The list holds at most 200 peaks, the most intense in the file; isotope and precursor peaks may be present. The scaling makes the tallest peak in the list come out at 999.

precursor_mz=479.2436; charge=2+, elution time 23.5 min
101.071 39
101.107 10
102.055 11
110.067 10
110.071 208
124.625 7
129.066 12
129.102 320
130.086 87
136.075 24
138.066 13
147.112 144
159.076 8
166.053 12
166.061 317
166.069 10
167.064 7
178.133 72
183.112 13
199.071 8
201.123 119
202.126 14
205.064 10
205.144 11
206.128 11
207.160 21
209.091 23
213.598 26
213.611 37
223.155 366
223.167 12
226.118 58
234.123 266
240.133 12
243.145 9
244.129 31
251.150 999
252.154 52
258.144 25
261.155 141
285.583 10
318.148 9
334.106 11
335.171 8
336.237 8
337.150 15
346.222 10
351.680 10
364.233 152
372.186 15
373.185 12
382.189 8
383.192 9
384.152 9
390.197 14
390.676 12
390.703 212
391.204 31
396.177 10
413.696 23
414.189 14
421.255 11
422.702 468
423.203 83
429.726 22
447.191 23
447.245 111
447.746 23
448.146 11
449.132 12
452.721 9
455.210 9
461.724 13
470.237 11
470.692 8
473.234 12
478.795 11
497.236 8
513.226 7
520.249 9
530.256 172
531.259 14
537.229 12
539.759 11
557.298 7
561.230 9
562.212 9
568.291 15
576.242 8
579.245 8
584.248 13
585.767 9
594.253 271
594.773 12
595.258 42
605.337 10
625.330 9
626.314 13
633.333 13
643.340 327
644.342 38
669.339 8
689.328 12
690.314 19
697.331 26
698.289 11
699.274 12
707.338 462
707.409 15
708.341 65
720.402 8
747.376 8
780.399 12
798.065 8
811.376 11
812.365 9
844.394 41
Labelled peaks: y1 (147.112) | y2 (261.155) | y3 (390.197) | y4 (537.229) | y5 (594.253) | y6 (707.338) | y7 (844.394) | y7++ (422.702) | b2 (251.150) | b3 (364.233) | b4 (421.255) | b5 (568.291) | b6 (697.331) | b7 (811.376) | y1-H2O (129.102) | y1-NH3 (130.086) | y2-H2O (243.145) | y2-NH3 (244.129) | y3-H2O (372.186) | y4-CH4SO (473.234) | y5-CH4SO (530.256) | y5-H2O (576.242) | y6-CH4SO (643.340) | y6-H2O (689.328) | y6-NH3 (690.314) | y7-CH4SO (780.399) | y7-CH4SO++ (390.703) | y7-H2O++ (413.696) | y7-NH3++ (414.189) | b3-H2O (346.222) | b6-CH4SO (633.333) | b7-CH4SO (747.376) | a2 (223.155) | a3 (336.237) | a6 (669.339) | parent-CH4SO++ (447.245) | parent-H2O++ (470.237) | int GM[Oxidation] (205.064) | int IGM[Oxidation] (318.148) | int GM[Oxidation]E (334.106) | int IGM[Oxidation]E (447.191) | int GM[Oxidation]EN (448.146) | int HIGM[Oxidation] (455.210) | Imm-K (101.107) | Imm-E (102.055) | Imm-H (110.071) | b2 isotope (252.154) | y7-CH4SO++ isotope (391.204) | y7++ isotope (423.203) | parent-CH4SO++ isotope (447.746) | y5-CH4SO isotope (531.259) | y5 isotope (595.258) | y6-CH4SO isotope (644.342) | y6 isotope (708.341)
Rank 1: LHIGM[Oxidation]ENK [almost certain, 99%]
Mods: oxidation on M5; Taxon: Mus musculus; Neutral mass: 956.473 Da; Order not shown by the fragments: none

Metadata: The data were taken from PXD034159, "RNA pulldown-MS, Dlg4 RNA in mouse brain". The sample under study is from Mus musculus. Proteolysis: trypsin. Recorded on Q Exactive HF.